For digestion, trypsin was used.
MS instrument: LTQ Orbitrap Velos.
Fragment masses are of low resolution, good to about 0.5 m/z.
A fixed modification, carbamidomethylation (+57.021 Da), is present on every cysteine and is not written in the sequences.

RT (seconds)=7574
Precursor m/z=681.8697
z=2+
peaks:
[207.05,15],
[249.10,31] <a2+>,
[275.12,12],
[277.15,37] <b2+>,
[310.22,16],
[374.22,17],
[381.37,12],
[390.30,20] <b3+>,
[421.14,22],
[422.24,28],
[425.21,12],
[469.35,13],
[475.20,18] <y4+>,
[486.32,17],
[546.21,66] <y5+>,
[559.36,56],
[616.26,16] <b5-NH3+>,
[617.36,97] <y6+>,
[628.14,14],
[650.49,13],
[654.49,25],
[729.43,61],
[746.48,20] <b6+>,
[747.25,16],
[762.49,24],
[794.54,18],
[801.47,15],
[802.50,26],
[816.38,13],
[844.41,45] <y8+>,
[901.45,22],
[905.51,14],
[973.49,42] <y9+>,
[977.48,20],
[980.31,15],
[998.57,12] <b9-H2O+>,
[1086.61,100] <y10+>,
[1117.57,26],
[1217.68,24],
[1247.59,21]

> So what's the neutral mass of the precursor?
The calculation (m/z − 1.00728) × 2 returns 1361.725 Da.

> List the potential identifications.
LYIENLAAQAEK
How sure: 99%